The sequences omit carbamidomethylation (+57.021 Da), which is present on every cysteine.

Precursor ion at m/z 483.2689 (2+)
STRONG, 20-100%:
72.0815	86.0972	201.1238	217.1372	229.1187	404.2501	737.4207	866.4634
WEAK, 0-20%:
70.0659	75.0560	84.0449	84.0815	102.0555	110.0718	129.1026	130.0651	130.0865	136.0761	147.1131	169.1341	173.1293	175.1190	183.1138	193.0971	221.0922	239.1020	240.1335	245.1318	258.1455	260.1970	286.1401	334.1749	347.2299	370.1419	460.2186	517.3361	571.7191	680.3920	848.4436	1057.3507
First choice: VEGYLGSLK (prob. 0.99)
Modified residues: none; Error: +0.3 ppm; Bonds covered: 8 of 8; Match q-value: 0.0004; Species: Sordaria macrospora; Neutral mass: 964.523 Da; Order not fixed by the main ion series: none
Peaks accounted for: 72.0815: V immonium, 84.0449: E-H2O immonium, 84.0815: K-NH3 immonium, 86.0972: L/I immonium, 102.0555: E immonium, 129.1026: y1-H2O, 130.0865: y1-NH3, 136.0761: Y immonium, 147.1131: y1, 193.0971: internal GY-CO, 201.1238: a2, 221.0922: internal GY, 229.1187: b2, 258.1455: a3, 260.1970: y2, 286.1401: b3, 334.1749: internal GYL, 347.2299: y3, 404.2501: y4, 517.3361: y5, 680.3920: y6, 737.4207: y7, 866.4634: y8

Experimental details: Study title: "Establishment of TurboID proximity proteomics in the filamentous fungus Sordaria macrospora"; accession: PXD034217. Organism of origin: Sordaria macrospora. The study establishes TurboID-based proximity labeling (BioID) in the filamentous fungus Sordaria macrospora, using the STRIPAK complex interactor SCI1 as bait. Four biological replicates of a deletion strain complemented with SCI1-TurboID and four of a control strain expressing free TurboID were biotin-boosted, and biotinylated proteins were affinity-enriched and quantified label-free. Recorded for this sample: material: mycelium; medium: Sordaria Westergaard's medium with 50 nM biotin and 40 mg/L arginine; time: 4 days growth; treatment: biotin boost 10 µM, 30 min; extract: biotin affinity purification (Strep-Tactin). The digest was prepared with trypsin. Instrument = Q Exactive HF. Fragment m/z values are singly charged equivalents where a charge could be assigned, and as recorded otherwise.